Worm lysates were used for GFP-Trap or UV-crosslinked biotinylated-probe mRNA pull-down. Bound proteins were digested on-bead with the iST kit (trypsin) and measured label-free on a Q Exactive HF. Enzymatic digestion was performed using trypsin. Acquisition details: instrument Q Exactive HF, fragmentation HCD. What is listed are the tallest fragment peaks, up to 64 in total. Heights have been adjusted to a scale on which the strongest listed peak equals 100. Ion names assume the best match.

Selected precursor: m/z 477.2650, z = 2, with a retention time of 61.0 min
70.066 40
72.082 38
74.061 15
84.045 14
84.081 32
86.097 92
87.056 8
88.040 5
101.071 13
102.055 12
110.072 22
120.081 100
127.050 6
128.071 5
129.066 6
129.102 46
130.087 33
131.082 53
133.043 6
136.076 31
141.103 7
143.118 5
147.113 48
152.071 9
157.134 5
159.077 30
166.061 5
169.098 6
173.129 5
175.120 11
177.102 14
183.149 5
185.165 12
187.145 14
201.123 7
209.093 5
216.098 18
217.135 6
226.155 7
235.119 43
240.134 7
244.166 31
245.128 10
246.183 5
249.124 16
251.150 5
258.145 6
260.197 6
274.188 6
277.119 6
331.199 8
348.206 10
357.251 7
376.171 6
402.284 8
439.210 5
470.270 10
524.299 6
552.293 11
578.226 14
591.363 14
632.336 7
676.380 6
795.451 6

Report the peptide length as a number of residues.
Peptide length = 9 residues.

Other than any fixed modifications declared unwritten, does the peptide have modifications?
No reportable modification.

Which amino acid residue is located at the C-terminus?
K, that is, lysine.

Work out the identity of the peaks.
  147.113 y1 +K
  244.166 y2 +P
  357.251 y3 +L
  591.363 y5 +PH
  795.451 y7 +GF
  159.077 b2 +SA
  216.098 b3 +G
  129.102 y1-18
  130.087 y1-17
  226.155 y2-18
  131.082 a2
  101.071 internal AG-28
  129.066 internal AG
  217.135 internal FP-28
  235.119 internal PH
  245.128 internal FP
  251.150 internal HL
  348.206 internal PHL
  439.210 internal GFPH
  70.066 immonium P
  84.081 immonium K-17
  86.097 immonium L/I
  110.072 immonium H
  120.081 immonium F

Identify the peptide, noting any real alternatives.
{"SAGFPHLPK": "confident, 99%"}

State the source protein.
Inactive angiotensin-converting enzyme-related protein (acn-1, Q18581, Caenorhabditis elegans), residues 474 to 482.

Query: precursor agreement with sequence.
The deviation from the calculated m/z of 477.2638 is +2.5 ppm.

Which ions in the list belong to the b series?
b2 and b3.

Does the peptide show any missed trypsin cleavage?
The peptide contains none.